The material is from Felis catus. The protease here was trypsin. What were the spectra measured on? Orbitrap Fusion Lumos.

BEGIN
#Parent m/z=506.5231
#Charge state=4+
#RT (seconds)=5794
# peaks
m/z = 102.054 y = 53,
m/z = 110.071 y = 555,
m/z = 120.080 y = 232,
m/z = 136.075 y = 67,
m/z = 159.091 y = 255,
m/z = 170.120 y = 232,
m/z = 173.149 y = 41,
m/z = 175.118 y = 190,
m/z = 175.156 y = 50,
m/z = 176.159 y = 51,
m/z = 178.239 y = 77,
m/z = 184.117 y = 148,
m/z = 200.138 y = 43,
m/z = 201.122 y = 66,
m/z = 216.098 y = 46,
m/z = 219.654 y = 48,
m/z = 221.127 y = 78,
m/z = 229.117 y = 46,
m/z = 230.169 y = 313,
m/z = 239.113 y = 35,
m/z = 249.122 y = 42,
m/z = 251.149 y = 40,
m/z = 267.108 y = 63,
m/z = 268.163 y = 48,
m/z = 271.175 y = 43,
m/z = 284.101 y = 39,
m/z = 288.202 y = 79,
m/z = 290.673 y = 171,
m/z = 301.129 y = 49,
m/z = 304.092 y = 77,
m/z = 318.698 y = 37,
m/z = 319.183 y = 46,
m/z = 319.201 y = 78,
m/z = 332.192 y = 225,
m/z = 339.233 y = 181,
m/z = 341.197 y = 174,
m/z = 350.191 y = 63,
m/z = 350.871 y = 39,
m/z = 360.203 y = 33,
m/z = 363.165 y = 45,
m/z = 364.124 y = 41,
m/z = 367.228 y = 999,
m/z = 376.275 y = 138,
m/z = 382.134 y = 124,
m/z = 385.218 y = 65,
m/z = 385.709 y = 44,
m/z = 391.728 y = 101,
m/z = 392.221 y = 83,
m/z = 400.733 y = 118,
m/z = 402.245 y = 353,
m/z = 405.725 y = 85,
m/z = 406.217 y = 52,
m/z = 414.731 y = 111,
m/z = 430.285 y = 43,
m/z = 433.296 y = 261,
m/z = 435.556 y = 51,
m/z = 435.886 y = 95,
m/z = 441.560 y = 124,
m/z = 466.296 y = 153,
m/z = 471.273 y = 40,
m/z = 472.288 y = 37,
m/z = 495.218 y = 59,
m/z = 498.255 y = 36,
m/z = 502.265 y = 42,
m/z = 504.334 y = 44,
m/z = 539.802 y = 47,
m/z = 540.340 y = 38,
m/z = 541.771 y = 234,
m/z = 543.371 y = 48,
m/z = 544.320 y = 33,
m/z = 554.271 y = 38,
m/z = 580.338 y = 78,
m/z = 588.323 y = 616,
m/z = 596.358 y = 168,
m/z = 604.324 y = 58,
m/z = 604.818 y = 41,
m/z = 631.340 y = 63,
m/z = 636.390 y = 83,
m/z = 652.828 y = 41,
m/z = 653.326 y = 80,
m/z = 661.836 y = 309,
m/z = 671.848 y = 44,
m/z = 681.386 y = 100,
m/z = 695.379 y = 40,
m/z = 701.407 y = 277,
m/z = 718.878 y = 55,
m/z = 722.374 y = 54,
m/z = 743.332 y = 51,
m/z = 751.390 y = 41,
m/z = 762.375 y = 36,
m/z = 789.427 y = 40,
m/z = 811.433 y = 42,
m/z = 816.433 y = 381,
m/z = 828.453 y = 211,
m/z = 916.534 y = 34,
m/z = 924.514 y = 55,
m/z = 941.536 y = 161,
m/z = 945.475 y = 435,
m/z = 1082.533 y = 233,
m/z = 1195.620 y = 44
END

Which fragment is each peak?
175.118 y(1) +R
288.202 y(2) +I
402.245 y(3) +N
588.323 y(4) +W
701.407 y(5) +I
816.433 y(6) +D
945.475 y(7) +E
1082.533 y(8) +H
541.771 y(8)^2+
1195.620 y(9) +I
671.848 y(10)^2+ +F
722.374 y(11)^2+ +T
367.228 b(1) +(tmt)-H
184.117 b(1)^2+
466.296 b(2) +V
580.338 b(3) +N
290.673 b(3)^2+
681.386 b(4) +T
341.197 b(4)^2+
828.453 b(5) +F
414.731 b(5)^2+
941.536 b(6) +I
471.273 b(6)^2+
539.802 b(7)^2+ +H
360.203 b(7)^3+
604.324 b(8)^2+ +E
661.836 b(9)^2+ +D
441.560 b(9)^3+
271.175 y(2)-17
385.218 y(3)-17
332.192 b(4)-18^2+
405.725 b(5)-18^2+
406.217 b(5)-17^2+
924.514 b(6)-17
652.828 b(9)-18^2+
653.326 b(9)-17^2+
339.233 a(1)
502.265 p-17^4+
201.122 internal DI-28
216.098 internal NT
221.127 internal TF-28
229.117 internal DI
239.113 internal HE-28
249.122 internal TF
251.149 internal IH
267.108 internal HE
301.129 internal WN
363.165 internal NTF
364.124 internal HED-18
382.134 internal HED
495.218 internal IHED
102.054 imm E
110.071 imm H
120.080 imm F
159.091 imm W
230.169 tag ion

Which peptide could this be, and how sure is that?
(tmt)-HVNTFIHEDIWNIR
Reliability: secure

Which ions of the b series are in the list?
b1, b2, b3, b4, b5, b6, b7, b8 and b9.

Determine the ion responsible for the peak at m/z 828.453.
The ion at m/z 828.453 is b(5), corresponding to the first 5 residues (HVNTF), charge 1+.

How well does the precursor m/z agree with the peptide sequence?
Calculated m/z 506.5232 implies an error of -0.3 ppm.

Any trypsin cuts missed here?
Zero.